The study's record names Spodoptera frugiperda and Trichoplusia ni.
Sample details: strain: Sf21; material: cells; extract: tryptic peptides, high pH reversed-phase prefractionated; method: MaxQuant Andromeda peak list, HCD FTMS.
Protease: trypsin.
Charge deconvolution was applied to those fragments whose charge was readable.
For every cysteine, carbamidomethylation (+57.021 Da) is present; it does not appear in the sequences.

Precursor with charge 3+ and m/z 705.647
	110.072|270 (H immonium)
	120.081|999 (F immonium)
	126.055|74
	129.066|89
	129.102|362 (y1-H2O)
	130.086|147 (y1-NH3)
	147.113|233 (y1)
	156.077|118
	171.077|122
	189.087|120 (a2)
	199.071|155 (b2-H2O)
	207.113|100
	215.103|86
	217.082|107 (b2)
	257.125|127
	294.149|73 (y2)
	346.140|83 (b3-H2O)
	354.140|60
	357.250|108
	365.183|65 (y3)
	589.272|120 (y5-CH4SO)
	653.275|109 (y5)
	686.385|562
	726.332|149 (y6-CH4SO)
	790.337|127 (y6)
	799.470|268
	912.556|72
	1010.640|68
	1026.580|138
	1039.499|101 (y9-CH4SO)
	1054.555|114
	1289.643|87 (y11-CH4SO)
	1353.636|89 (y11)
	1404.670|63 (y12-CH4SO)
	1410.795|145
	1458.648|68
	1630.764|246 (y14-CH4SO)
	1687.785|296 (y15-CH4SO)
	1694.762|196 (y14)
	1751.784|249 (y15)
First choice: ESFGPEDHIEALHCQAM[+15.9949]K, probability 99%
Modifications: oxidation on M17; Elemental formula: C89H135N25O31S2; Backbone bonds with an ion: 9 of 17; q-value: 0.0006; Stretches of unproven order: E1-S2, P5-D7, H8-L12, C14-Q15